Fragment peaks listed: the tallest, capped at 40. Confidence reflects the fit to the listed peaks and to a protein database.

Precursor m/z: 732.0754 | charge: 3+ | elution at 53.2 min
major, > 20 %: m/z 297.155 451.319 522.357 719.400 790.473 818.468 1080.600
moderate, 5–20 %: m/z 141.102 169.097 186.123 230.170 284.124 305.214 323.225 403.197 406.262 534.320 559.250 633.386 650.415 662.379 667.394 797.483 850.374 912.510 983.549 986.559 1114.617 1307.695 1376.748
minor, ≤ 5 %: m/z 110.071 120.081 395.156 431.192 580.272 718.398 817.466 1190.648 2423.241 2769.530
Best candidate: [TMTpro]-TQQGVPAQPADFQAK[TMTpro] (confident, 99%)
Modified residues: a TMTpro tag on the N-terminus and a TMTpro tag on K15; Calculated monoisotopic mass: 2193.2039 Da; Share of listed intensity explained: 89%; Cleavages seen: 13 of 14; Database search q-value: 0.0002; Measured neutral mass: 2193.204 Da; Order not shown by the fragments: P6-A7
Fragment ions:
451.32	y1
522.36	y2
650.42	y3
797.48	y4
912.51	y5
983.55	y6
1080.60	y7
1376.75	y10
406.26	b1
534.32	b2
662.38	b3
719.40	b4
818.47	b5
986.56	b7
1114.62	b8
633.39	y3-NH3
1190.65	y8-H2O
790.47	a5
141.10	internal-PA-CO
169.10	internal-PA
284.12	internal-PAD
297.16	internal-PAQ
431.19	internal-PADF
559.25	internal-PADFQ
580.27	internal-PAQPAD
120.08	imm. F
305.21	whole tag

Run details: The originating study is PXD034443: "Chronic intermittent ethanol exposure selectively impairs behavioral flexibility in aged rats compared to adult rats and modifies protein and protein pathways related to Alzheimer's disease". The sample was obtained from Rattus norvegicus. Conditions of this sample: material: hippocampus; time: young adult (8 weeks old at start); tmt mix: ethanol gavage and water gavage rats; fraction: 24. The protein sample was treated with trypsin for digestion. Spectra from Q Exactive HF.